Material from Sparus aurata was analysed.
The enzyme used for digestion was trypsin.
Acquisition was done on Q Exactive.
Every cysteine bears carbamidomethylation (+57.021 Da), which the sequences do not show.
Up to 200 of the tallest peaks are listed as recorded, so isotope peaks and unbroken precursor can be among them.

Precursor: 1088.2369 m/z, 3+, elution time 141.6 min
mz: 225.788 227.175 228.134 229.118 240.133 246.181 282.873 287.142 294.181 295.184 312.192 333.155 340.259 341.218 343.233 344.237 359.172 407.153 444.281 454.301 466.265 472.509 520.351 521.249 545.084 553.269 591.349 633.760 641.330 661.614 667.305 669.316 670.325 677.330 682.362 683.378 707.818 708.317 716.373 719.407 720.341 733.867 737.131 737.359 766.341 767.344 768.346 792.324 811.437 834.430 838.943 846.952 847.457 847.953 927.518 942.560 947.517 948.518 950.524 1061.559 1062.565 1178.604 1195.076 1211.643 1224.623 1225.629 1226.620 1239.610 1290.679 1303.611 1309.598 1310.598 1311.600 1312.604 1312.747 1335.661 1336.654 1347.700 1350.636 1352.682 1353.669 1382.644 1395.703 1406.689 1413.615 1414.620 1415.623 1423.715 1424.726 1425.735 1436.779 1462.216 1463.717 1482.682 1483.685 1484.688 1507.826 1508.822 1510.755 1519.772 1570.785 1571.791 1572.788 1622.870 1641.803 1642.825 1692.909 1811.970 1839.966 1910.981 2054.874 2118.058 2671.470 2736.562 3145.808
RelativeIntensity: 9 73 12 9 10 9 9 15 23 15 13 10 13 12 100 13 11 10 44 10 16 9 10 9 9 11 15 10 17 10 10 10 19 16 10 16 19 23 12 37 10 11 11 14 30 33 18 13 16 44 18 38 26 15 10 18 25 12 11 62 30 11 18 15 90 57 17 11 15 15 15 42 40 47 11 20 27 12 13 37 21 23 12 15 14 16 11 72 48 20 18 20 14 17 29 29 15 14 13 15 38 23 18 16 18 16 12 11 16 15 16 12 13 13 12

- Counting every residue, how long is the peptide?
  It has 29 residues.

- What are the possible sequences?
  1. LLLNNDNLLREGAANAFAQYNLDQFTPVK (99%)

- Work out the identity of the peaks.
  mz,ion
246.18,y(2)
343.23,y(3)
444.28,y(4)
591.35,y(5)
719.41,y(6)
834.43,y(7)
947.52,y(8)
1061.56,y(9)
1224.62,y(10)
1352.68,y(11)
1423.72,y(12)
1570.79,y(13)
1462.22,y(26)^2+
227.18,b(2)
340.26,b(3)
454.30,b(4)
1436.78,b(13)
1507.83,b(14)
811.44,b(15)^2+
1692.91,b(16)
846.95,b(16)^2+
1839.97,b(17)
1335.66,y(11)-17
1406.69,y(12)-17
1811.97,a(17)
228.13,internal LN
229.12,internal LD
333.16,internal NAF
341.22,internal LLN
344.24,y(3) M+1
847.46,b(16)^2+ M+1
847.95,b(16)^2+ M+2
948.52,y(8) M+1
1062.57,y(9) M+1
1225.63,y(10) M+1
1336.65,y(11)-17 M+1
1424.73,y(12) M+1
1425.74,y(12) M+2
1508.82,b(14) M+1
1571.79,y(13) M+1
1572.79,y(13) M+2

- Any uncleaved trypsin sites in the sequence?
  1, on the C-terminal side of R10.